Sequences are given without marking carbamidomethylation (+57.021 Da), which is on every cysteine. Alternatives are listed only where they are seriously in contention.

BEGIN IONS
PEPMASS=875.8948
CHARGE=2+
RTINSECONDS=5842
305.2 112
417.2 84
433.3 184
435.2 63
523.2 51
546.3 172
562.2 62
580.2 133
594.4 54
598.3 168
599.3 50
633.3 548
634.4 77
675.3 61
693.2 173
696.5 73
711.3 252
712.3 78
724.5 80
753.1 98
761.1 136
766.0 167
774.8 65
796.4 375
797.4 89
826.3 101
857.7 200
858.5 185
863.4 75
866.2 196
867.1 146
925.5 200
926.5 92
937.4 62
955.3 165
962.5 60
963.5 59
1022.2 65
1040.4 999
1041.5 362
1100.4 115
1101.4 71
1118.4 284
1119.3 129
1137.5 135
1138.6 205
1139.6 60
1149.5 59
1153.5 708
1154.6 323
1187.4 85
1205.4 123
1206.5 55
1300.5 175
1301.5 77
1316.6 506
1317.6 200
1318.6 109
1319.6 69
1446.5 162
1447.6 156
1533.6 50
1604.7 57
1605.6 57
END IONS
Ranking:
#1 DSTMYIDEYSIQSAK [confident, 99%]
Modified residues: none
Molecular formula: C75H115N17O29S
Calculated monoisotopic mass: 1749.7767 Da
Precursor mass error: -1.0 ppm
Matched intensity: 78%
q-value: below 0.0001
Annotation: y3 305.2 | y4 433.3 | b4 435.2 | y5 546.3 | b5-H2O 580.2 | b5 598.3 | b5 isotope 599.3 | y6 633.3 | y6 isotope 634.4 | b6-H2O 693.2 | b6 711.3 | b6 isotope 712.3 | y12++ 724.5 | y13-H2O++ 766.0 | y13++ 774.8 | y7 796.4 | y7 isotope 797.4 | b7 826.3 | y8 925.5 | y8 isotope 926.5 | b8-H2O 937.4 | b8 955.3 | y9 1040.4 | y9 isotope 1041.5 | b9-H2O 1100.4 | b9-H2O isotope 1101.4 | b9 1118.4 | b9 isotope 1119.3 | y10 1153.5 | y10 isotope 1154.6 | b10-H2O 1187.4 | b10 1205.4 | b10 isotope 1206.5 | b11-H2O 1300.5 | b11-H2O isotope 1301.5 | y11 1316.6 | y11 isotope 1317.6 | b12 1446.5 | y12 1447.6 | b13 1533.6 | b14 1604.7 | b14 isotope 1605.6

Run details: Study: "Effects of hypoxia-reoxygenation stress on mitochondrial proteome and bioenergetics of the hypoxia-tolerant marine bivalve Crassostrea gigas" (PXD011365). Sample species: Magallana gigas. Recorded for this sample: material: gill mitochondria; extract: phosphoprotein-enriched mitochondrial proteins. Digest: trypsin. Precursor fragmentation: CID. Fragments were measured at unit resolution, so match them within 0.5 m/z.